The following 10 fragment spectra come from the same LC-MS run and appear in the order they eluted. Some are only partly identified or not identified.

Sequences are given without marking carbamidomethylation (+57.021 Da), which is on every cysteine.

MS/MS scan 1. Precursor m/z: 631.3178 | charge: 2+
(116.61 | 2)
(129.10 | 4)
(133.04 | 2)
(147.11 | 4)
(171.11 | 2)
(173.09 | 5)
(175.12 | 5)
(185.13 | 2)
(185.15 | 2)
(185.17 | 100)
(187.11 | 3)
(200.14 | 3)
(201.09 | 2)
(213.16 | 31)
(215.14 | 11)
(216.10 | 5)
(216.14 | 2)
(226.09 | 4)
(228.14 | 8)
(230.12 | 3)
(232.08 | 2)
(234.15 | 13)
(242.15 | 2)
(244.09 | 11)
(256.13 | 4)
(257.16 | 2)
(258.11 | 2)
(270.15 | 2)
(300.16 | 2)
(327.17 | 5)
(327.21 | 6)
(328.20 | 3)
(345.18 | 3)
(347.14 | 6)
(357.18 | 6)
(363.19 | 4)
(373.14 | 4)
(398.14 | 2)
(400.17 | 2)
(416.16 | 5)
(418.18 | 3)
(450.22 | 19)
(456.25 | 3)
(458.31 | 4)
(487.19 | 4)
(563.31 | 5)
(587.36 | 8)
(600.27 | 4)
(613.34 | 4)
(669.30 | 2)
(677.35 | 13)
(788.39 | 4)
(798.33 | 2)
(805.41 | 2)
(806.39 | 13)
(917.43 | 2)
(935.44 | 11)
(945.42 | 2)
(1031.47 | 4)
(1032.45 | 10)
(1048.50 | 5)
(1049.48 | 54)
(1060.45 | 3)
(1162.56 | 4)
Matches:
1) VINEQ[Deamidated]NISESK | 0.98
Modifications: deamidation on Q5
Observed mass: 1260.621 Da
Assignments:
129.10,y1-H2O
147.11,y1
185.17,a2
200.14,internal IN-CO
213.16,b2
216.10,internal NE-CO
216.14,y2-H2O
226.09,internal NE-H2O
228.14,internal IN
234.15,y2
244.09,internal NE
327.21,b3
345.18,y3-H2O
357.18,internal INE
363.19,y3
450.22,y4
456.25,b4
563.31,y5
677.35,y6
788.39,y7-H2O
806.39,y7
917.43,y8-H2O
935.44,y8
1031.47,y9-H2O
1032.45,y9-NH3
1049.48,y9
1162.56,y10

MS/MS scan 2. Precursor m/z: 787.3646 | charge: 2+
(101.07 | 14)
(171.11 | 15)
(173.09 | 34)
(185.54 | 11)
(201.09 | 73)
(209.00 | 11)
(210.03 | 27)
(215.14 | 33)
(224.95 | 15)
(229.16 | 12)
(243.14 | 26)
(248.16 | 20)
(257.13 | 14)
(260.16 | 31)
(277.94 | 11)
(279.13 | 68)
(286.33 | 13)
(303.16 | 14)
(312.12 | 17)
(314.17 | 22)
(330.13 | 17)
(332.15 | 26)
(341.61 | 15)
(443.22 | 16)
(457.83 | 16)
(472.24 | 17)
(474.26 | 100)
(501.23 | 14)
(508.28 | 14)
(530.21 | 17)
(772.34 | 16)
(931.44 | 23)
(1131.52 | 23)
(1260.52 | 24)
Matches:
1) AEIEEAQ[Deamidated]EAQPETK | 0.60
2) AEIEEAQEAQ[Deamidated]PETK | 0.40
The site of the modification is ambiguous.
Observed mass: 1572.715 Da
Assignments, assuming the first:
101.07,immonium Q
173.09,a2
201.09,b2
248.16,y2
312.12,internal EEA-H2O
314.17,b3
330.13,internal EEA
443.22,b4
474.26,y4
772.34,b7
931.44,y8
1131.52,y10

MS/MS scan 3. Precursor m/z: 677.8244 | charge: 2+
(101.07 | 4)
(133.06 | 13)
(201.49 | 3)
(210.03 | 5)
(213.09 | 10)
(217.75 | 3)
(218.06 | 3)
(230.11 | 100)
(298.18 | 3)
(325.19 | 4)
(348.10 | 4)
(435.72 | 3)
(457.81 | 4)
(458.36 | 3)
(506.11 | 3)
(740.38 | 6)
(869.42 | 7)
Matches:
1) MPVQGAGVEAGQPN | 0.90
Modifications: none
Observed mass: 1353.634 Da
Assignments:
101.07,immonium Q
133.06,y1
213.09,y2-NH3
230.11,y2
325.19,internal PVQ
740.38,b8
869.42,b9

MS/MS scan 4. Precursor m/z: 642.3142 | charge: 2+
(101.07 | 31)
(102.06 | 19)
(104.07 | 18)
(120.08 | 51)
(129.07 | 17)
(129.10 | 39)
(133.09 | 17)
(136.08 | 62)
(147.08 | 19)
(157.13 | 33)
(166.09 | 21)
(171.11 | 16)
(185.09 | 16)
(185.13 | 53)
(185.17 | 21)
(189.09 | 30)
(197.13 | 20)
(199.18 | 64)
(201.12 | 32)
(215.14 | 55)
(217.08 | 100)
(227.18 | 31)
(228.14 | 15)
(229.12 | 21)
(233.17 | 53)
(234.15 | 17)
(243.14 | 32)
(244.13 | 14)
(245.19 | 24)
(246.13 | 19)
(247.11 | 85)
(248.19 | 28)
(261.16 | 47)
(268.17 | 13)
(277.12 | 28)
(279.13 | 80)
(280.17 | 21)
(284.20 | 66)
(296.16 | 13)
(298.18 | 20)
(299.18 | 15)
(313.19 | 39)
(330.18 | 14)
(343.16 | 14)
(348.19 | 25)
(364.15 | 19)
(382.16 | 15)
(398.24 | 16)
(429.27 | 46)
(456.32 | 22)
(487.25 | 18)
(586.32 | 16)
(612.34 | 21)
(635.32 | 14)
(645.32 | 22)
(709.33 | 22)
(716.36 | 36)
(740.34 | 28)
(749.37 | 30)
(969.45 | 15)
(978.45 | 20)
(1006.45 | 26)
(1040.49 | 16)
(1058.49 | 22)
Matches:
1) ELAGYGELTDSK selected as M+1 | 0.70
Observed mass: 1282.614 Da (M+1 peak)
Assignments:
102.06,a1
129.10,y1-H2O
136.08,immonium Y
215.14,a2
234.15,y2
243.14,b2
296.16,b3-H2O
749.37,y7
969.45,y9
1040.49,y10

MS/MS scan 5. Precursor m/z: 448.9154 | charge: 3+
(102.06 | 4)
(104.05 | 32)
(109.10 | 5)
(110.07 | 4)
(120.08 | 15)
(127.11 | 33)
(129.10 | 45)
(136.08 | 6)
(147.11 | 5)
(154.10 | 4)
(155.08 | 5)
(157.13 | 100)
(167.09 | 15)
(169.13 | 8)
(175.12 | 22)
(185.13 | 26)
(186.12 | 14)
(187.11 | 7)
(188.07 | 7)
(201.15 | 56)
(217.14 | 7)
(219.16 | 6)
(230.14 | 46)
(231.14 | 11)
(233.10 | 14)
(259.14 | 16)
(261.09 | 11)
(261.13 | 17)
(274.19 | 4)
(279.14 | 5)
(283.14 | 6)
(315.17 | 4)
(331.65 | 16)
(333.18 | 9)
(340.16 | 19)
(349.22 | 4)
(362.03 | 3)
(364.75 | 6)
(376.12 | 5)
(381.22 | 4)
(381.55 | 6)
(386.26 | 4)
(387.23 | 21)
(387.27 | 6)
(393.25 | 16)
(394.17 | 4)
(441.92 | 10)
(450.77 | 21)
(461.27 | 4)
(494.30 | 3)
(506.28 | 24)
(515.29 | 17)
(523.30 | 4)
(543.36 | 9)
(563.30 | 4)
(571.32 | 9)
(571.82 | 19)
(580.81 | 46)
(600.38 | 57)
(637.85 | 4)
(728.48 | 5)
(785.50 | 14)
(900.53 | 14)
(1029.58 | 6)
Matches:
1) ALMEDGKGGVLVR | 0.99
Modifications: none
Observed mass: 1343.724 Da
Assignments:
102.06,immonium E
104.05,immonium M
157.13,a2
175.12,y1
185.13,b2
186.12,internal GK
233.10,internal ME-CO
261.09,internal ME
274.19,y2
364.75,y7++
376.12,internal MED
387.27,y3
393.25,y8++
450.77,y9++
506.28,y10-H2O++
515.29,y10++
543.36,y5
580.81,y11++
600.38,y6
728.48,y7
785.50,y8
900.53,y9
1029.58,y10

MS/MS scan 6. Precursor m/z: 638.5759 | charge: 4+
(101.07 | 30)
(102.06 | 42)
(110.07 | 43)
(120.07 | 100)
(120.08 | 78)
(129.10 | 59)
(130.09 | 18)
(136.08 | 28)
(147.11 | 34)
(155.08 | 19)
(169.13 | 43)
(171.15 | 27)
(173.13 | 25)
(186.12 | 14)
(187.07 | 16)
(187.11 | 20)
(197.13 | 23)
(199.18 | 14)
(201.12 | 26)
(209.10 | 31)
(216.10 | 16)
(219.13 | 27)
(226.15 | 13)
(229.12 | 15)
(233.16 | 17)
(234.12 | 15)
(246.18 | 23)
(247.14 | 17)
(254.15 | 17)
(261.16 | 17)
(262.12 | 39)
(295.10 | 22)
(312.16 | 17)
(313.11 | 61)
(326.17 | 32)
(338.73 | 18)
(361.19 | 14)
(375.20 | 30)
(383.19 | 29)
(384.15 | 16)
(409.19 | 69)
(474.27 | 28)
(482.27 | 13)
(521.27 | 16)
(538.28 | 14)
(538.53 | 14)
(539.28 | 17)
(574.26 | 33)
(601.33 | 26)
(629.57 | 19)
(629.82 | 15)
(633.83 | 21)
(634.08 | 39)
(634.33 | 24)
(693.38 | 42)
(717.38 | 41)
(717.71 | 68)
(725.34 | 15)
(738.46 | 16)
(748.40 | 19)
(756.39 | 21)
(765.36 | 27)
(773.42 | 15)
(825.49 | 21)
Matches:
1) QSNAPQNRGPDPSPAAHSGPGPAIVK selected as M+1 | 0.85
Modifications: none
Observed mass: 2550.274 Da (M+1 peak)
Assignments:
101.07,a1
110.07,immonium H
129.10,y1-H2O
130.09,y1-NH3
147.11,y1
216.10,b2
246.18,y2
313.11,b3-NH3
384.15,b4-NH3
574.26,b11-H2O++
601.33,y13++
633.83,parent-H2O++++
634.08,parent-NH3++++
634.33,parent-NH3++++ M+1
693.38,y15++
717.38,y22+++
717.71,y22+++ M+1
738.46,y8
825.49,y9

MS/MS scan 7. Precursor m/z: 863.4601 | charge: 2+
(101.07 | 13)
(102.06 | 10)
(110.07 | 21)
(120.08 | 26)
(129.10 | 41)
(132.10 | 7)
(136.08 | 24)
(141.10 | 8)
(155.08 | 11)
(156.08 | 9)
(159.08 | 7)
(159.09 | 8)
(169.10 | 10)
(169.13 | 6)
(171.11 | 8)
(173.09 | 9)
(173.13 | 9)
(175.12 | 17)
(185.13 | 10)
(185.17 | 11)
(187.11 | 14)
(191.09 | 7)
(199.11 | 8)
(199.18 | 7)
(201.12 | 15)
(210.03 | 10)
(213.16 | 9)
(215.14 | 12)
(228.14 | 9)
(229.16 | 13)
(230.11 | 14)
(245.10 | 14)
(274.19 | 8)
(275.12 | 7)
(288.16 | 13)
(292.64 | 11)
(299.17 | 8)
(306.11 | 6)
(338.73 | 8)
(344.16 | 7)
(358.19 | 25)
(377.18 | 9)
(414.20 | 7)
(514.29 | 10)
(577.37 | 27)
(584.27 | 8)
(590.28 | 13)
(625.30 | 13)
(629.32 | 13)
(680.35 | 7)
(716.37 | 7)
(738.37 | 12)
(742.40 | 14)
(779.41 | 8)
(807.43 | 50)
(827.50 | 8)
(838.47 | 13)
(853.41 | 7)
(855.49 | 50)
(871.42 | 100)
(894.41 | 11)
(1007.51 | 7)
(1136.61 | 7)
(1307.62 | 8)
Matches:
1) SKNALDLLPPSPM[Oxidation]VLD | 0.80
Observed mass: 1724.906 Da
Assignments:
199.11,b2-NH3
299.17,internal NAL
344.16,internal PM[Oxidation]V
414.20,internal NALD
514.29,b5
590.28,y5
625.30,internal PPSPM[Oxidation]V
629.32,b6
742.40,b7
807.43,y8-CH4SO
827.50,a8
838.47,b8-NH3
853.41,y8-H2O
855.49,b8
871.42,y8
1136.61,b11

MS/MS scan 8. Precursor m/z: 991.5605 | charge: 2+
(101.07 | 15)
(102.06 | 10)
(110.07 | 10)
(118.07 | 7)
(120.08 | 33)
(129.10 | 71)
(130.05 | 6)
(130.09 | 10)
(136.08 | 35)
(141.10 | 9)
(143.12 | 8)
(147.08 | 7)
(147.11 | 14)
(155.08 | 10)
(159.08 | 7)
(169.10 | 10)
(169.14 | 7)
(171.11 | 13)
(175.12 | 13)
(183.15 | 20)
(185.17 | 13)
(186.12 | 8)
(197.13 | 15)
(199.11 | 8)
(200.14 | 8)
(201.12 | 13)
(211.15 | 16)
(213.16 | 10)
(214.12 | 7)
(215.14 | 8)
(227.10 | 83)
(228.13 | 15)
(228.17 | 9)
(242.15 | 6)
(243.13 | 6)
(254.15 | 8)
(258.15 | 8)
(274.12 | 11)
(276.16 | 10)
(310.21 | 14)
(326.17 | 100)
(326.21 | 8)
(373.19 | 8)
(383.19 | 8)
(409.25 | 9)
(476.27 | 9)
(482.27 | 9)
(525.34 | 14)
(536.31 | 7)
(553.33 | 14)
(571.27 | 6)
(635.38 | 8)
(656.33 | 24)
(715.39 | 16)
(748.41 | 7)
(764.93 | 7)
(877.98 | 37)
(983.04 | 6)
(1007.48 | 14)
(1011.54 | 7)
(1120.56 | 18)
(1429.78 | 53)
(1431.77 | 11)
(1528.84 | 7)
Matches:
1) KVPEVPLVLSDTVESIEK | 0.90
Modifications: none
Observed mass: 1981.106 Da
Assignments:
102.06,immonium E
129.10,y1-H2O
130.09,y1-NH3
147.11,y1
211.15,b2-NH3
228.17,b2
258.15,y2-H2O
276.16,y2
310.21,internal VPL
326.17,internal VPE
476.27,y4
525.34,a5
536.31,b5-NH3
553.33,b5
635.38,internal PEVPLV
715.39,y13++
764.93,y14++
877.98,y16++
983.04,parent-NH3++
1007.48,y9
1120.56,y10
1429.78,y13
1528.84,y14

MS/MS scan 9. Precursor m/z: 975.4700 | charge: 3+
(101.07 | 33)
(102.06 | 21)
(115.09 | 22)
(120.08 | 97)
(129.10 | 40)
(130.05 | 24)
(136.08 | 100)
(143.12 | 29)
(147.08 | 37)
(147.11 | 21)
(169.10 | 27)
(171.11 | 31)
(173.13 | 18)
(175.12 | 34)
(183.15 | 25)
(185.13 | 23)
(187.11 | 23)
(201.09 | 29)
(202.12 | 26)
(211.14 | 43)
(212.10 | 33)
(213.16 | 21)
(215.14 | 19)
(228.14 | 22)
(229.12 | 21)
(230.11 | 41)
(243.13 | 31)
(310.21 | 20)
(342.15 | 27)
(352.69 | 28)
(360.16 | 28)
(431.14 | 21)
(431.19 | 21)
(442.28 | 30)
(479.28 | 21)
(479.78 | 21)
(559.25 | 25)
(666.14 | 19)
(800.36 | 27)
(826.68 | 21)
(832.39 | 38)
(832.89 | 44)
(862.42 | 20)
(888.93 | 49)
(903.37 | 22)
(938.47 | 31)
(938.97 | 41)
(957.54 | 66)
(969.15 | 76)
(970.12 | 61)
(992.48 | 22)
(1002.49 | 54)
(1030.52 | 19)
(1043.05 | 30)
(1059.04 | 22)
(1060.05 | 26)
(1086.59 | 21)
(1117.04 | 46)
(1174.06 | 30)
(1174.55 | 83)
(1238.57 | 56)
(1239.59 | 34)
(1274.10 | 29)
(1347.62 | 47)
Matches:
1) QTFAEDDIQVLGQMIEQASDSTGQRR selected as M+1 | 0.90
Modifications: none
Observed mass: 2923.388 Da (M+1 peak)
Assignments:
101.07,a1
102.06,immonium E
120.08,immonium F
175.12,y1
202.12,a2
212.10,b2-H2O
230.11,b2
352.69,y6++
360.16,b3-NH3
431.14,internal AEDD
431.19,b4-NH3
559.25,b5-H2O
832.39,y15++
832.89,y15++ M+1
888.93,y16++
903.37,b8-NH3
938.47,y17++
938.97,y17++ M+1
969.15,parent-H2O+++
1002.49,y18++
1059.04,y19++
1174.06,y21++
1174.55,y21++ M+1
1238.57,y22++
1274.10,y23++
1347.62,y24++

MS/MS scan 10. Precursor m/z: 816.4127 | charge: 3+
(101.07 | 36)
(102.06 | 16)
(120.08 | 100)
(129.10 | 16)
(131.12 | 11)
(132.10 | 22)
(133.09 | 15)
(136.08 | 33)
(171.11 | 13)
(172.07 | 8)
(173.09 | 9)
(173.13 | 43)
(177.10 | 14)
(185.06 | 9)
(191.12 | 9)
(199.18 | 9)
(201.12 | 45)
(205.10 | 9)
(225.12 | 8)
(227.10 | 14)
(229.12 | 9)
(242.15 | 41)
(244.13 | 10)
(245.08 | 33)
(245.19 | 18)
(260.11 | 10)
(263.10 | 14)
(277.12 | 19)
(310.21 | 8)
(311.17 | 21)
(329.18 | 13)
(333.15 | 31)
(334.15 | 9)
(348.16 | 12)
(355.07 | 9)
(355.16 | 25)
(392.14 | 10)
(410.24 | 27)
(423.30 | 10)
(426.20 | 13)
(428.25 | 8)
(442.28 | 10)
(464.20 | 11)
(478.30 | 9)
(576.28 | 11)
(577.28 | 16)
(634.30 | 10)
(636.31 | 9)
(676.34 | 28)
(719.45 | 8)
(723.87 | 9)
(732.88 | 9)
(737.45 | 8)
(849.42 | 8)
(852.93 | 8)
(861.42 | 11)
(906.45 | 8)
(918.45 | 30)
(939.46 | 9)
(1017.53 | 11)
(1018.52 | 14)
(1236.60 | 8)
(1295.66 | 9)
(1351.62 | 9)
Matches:
1) TVVCTIHQPSIDIFEAFDELL | 0.90
Modifications: only the fixed ones
Observed mass: 2446.216 Da
Assignments:
101.07,immonium Q
102.06,immonium E
120.08,immonium F
132.10,y1
173.13,a2
201.12,b2
245.19,y2
348.16,internal FEA
392.14,internal FDE
676.34,b12++
723.87,b13-H2O++
732.88,b13++
906.45,b16++
939.46,b8
1018.52,b9-H2O

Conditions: Sample species: Marchantia polymorpha. Proteolytic enzyme: trypsin. MS instrument: Q Exactive | fragmentation: HCD.